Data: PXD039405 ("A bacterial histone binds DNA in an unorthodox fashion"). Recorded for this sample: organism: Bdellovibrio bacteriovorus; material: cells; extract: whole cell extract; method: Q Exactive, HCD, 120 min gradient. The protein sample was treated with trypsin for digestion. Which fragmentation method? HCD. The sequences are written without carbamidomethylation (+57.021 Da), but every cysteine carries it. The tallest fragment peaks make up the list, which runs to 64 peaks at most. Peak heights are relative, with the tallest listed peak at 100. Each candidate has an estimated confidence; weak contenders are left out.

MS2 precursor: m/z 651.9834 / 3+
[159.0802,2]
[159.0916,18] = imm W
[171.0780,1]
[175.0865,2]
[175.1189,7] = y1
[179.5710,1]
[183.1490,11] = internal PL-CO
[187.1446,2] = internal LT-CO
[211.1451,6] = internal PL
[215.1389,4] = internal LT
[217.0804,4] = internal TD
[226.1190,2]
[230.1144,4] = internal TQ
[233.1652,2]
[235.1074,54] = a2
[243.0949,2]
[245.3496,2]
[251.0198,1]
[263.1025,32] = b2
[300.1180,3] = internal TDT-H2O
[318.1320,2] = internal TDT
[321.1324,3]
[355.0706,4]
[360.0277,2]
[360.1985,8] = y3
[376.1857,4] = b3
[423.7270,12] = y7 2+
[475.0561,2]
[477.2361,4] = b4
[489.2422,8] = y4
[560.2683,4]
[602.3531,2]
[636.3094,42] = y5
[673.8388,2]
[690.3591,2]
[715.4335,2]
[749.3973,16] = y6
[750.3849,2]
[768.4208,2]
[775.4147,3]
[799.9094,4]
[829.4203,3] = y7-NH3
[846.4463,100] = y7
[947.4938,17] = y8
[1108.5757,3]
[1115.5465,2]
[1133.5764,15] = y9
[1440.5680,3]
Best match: DFLTDTQWTPLFENAR
Est. probability: 99%
Other contenders: nothing close
Molecular formula: C89H128N22O28
Calculated monoisotopic mass: 1952.9268 Da
Error: +0.8 ppm
Cleavages seen: 11 of 15
From protein: Phosphate transport system permease protein (B9G79_10620, A0A1Z3N942)
Neutral mass: 1952.928 Da
Residues whose order the peaks leave open: D1-F2, D5-Q7, N14-A15